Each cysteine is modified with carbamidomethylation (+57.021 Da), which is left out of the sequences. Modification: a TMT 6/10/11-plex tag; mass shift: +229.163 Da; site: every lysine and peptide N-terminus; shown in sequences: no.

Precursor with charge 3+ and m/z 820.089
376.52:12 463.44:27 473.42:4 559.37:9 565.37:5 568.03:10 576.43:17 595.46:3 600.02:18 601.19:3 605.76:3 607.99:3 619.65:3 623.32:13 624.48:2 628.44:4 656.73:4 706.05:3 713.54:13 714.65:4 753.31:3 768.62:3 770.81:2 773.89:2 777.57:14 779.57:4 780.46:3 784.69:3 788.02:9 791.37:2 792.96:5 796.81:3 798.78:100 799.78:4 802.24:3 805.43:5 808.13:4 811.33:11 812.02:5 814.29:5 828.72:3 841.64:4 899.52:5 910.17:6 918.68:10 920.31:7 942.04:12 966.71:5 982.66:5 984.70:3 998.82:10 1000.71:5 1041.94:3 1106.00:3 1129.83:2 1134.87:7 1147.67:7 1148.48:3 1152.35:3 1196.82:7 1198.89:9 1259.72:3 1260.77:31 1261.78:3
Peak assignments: 376.52 (y1); 463.44 (y2); 576.43 (y3); 595.46 (a3); 600.02 (y8^2); 623.32 (b3); 624.48 (b3 M+1); 656.73 (y9^2); 713.54 (y4); 714.65 (y4 M+1); 841.64 (y5); 899.52 (b5); 918.68 (y13^2); 942.04 (b13^2); 982.66 (b6-H2O); 998.82 (b14^2); 1000.71 (b6); 1147.67 (b7); 1148.48 (b7 M+1); 1198.89 (y8); 1260.77 (b8); 1261.78 (b8 M+1)
Proposed sequence: MM(ox)DFETFLPM(ox)LQHISK
Posterior probability: 0.80
Other possibilities: M(ox)MDFETFLPM(ox)LQHISK (0.20)
The doubt is over which residue is modified.
Protein match: Myosin light chain 3 (Myl3, P09542)
Protein's organism: Mus musculus

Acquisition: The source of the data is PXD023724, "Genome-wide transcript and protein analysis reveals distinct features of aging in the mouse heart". Sampled organism(s): Mus musculus. Cleavage enzyme: trypsin. Spectra were recorded on Orbitrap Fusion using CID fragmentation. Low-resolution MS/MS; allow 0.5 m/z on fragment masses.